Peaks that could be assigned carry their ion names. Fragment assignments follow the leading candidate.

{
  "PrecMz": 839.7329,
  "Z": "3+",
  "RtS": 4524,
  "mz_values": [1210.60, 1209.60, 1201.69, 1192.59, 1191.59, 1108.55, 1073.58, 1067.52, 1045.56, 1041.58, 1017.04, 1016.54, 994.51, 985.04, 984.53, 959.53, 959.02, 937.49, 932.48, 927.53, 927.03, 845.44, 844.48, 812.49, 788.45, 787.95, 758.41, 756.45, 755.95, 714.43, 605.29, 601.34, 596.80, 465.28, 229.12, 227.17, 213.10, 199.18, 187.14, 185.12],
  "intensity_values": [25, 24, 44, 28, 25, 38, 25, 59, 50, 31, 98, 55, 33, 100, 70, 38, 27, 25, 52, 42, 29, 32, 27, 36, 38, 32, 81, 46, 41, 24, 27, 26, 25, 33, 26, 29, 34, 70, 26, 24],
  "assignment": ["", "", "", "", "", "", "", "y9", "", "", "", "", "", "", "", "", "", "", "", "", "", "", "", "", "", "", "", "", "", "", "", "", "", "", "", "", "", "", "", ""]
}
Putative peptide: ETVC[Carbamidomethyl]LVEVLEDYPDNHIQTSR
Assignment confidence: possible
Could also be: -
Precursor neutral mass: 2516.177 Da

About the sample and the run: Sampled organism(s): Entamoeba histolytica HM-1:IMSS. Sample conditions: strain: HM-1:IMSS; material: trophozoites; genotype: empty vector (pEhEx-HA mock); treatment: DSP crosslinking; medium: BIS medium; extract: anti-HA co-immunoprecipitation eluate. Proteolytic enzyme: trypsin. For these measurements the instrument was Orbitrap Fusion Lumos.